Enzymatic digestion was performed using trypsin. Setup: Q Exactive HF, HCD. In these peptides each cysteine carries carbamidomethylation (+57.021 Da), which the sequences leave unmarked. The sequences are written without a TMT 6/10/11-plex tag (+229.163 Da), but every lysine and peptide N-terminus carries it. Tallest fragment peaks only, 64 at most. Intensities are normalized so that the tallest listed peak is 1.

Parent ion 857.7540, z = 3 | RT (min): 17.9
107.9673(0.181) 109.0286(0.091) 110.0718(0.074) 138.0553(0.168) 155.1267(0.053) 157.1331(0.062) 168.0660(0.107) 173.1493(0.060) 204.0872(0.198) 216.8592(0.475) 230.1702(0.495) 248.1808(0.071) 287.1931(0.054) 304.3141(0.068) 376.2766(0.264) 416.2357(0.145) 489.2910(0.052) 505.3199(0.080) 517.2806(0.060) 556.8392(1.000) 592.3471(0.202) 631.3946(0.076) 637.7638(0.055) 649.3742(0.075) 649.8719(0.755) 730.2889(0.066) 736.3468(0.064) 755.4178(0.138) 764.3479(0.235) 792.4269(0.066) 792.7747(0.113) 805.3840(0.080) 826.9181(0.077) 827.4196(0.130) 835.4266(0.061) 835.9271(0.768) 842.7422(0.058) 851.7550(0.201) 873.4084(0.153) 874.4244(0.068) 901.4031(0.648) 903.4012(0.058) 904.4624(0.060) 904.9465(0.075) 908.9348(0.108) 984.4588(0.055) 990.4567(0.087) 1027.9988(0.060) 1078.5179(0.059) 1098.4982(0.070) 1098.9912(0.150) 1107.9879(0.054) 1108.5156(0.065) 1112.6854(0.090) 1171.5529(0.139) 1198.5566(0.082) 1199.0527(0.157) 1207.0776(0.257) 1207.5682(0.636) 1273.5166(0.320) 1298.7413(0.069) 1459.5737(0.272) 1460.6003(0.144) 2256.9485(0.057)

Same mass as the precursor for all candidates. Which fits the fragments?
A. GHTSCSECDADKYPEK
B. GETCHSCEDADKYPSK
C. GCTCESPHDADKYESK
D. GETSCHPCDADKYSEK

GETSCHPCDADKYSEK, labeled D. Counting the matched b and y ions gives 4 for A, 9 for B, 14 for C and 24 for D.

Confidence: high
Explained peaks: {"110.0718": "Imm-H", "230.1702": "cleaved tag", "287.1931": "b1", "376.2766": "y1", "416.2357": "b2", "489.2910": "a3", "505.3199": "y2", "517.2806": "b3", "556.8392": "y5^2", "592.3471": "y3", "649.8719": "y7^2", "730.2889": "b11^2", "736.3468": "a5", "755.4178": "y4", "764.3479": "b5", "826.9181": "y10-H2O^2", "827.4196": "y10-NH3^2", "835.9271": "y10^2", "851.7550": "parent-H2O^3", "873.4084": "a6", "901.4031": "b6", "904.4624": "y11^2", "908.9348": "b12^2", "984.4588": "y12^2", "990.4567": "b13^2", "1027.9988": "y13^2", "1078.5179": "y14^2", "1098.4982": "b15^2", "1098.9912": "b15^2 iso1", "1112.6854": "y5", "1273.5166": "b9", "1298.7413": "y7", "1459.5737": "b11"}